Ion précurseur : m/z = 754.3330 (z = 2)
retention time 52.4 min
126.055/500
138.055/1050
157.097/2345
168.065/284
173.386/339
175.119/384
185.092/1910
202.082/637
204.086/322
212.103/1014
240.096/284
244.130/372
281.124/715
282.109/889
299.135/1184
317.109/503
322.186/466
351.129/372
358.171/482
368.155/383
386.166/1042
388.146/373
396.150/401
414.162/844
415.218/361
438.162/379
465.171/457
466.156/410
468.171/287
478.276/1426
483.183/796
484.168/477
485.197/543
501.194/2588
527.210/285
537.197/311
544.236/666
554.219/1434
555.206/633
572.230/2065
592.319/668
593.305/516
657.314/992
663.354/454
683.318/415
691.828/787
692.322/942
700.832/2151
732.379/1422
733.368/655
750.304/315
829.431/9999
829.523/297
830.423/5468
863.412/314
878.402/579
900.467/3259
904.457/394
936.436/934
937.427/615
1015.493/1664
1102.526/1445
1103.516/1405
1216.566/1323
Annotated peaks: {"y1": 175.119, "y2": 322.186, "y4": 478.276, "y5": 592.319, "y6": 663.354, "y8": 936.436, "b2": 185.092, "b3": 299.135, "b4": 386.166, "b5": 501.194, "b6": 572.230, "b3-H2O": 281.124, "b3-NH3": 282.109, "b4-H2O": 368.155, "b5-H2O": 483.183, "b5-NH3": 484.168, "b6-H2O": 554.219, "b6-NH3": 555.206, "a2": 157.097, "a4": 358.171, "a6": 544.236, "NSD internal": 317.109, "NSDA internal": 388.146, "PNSD internal": 414.162, "PNSDA internal": 485.197}
Peptide call: SPNSDAP[Oxidation]C[Carbamidomethyl]ANGVFR [good]
Matched intensity: 36%
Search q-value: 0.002
Neutral mass: 1506.651 Da

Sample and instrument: Recorded for this sample: organism: human gut microbiota; material: fecal microbes (stool). Protease for the digest: trypsin. Mass spectrometer: Orbitrap Fusion. Fragmentation method: HCD.